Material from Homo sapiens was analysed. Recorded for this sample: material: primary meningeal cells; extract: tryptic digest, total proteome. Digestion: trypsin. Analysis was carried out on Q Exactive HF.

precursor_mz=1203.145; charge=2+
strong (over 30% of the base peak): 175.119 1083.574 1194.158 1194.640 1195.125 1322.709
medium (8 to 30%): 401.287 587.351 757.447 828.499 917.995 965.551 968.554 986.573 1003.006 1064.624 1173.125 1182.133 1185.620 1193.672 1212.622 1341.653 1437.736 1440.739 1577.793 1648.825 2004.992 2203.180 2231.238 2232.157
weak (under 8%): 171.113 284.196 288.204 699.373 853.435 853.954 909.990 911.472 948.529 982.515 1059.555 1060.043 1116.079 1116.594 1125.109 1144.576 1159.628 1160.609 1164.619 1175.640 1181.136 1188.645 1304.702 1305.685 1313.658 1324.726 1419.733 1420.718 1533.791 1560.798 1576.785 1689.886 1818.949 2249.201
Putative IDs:
  AVLSAEQLRDEEVHAGLGELLR [99%]
Modified residues: none | Cleavages seen: 17 of 21 | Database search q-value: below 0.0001 | Organism: Homo sapiens | Observed mass: 2404.275 Da | Residues whose order the peaks leave open: A1-V2, S4-A5, L8-R9, G18-E19
Labelled peaks: 171.113: b2; 175.119: y1; 284.196: b3; 288.204: y2; 401.287: y3; 587.351: y5; 699.373: b7; 757.447: y7; 828.499: y8; 853.435: b16 2+; 853.954: y15 2+; 917.995: y16 2+; 948.529: y9-NH3; 965.551: y9; 968.554: b9; 982.515: y17 2+; 1003.006: b19 2+; 1059.555: b20 2+; 1064.624: y10; 1083.574: b10; 1116.079: b21 2+; 1175.640: y11-H2O; 1193.672: y11; 1194.158: precursor-H2O 2+; 1194.640: precursor-NH3 2+; 1212.622: b11; 1304.702: y12-H2O; 1305.685: y12-NH3; 1322.709: y12; 1341.653: b12; 1419.733: y13-H2O; 1420.718: y13-NH3; 1437.736: y13; 1440.739: b13; 1576.785: y14-NH3; 1577.793: b14; 1648.825: b15; 1689.886: y15-NH3; 1818.949: b17; 2004.992: b19